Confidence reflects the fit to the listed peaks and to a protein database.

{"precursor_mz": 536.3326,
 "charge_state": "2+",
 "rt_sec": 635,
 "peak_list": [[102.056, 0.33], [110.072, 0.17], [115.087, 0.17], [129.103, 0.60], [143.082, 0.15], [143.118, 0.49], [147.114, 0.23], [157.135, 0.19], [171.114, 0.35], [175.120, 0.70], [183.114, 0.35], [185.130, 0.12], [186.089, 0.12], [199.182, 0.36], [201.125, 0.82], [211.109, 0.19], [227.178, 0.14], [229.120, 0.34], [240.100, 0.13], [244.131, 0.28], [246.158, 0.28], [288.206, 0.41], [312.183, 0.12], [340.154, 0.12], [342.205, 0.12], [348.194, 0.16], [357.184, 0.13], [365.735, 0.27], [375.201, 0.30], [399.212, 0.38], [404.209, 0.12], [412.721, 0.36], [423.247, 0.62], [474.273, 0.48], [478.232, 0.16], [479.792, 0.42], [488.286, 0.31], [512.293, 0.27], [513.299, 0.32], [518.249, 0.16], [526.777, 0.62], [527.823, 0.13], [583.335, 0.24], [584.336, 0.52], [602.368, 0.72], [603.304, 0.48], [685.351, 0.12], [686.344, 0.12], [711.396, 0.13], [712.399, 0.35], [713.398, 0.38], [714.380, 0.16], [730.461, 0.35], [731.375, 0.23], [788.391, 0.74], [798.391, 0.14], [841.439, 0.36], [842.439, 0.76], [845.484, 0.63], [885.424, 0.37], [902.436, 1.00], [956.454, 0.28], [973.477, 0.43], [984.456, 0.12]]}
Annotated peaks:
m/z 175.120: y1 +R
m/z 288.206: y2 +L
m/z 474.273: y4 +GE
m/z 602.368: y5 +K
m/z 730.461: y6 +K
m/z 365.735: y6++
m/z 845.484: y7 +D
m/z 423.247: y7++
m/z 479.792: y8++ +L
m/z 227.178: b2 +LL
m/z 342.205: b3 +D
m/z 199.182: a2
m/z 527.823: precursor-NH3++
m/z 102.056: Imm-E
Putative IDs:
1. LLDKKGELR (98%)
Precursor error: +5.5 ppm
Intensity explained: 27%
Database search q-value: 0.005
Protein: Menaquinone biosynthesis decarboxylase (C3Y92_10255, A0A4P6HLL4)
Residues: 12-20
Measured neutral mass: 1070.651 Da
Order not fixed by the main ion series: G6-E7

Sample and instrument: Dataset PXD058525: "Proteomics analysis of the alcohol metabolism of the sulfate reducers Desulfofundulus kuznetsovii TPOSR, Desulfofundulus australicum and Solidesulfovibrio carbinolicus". Peptides were generated by digestion with trypsin. MS/MS on Orbitrap Exploris 480, fragmentation by HCD.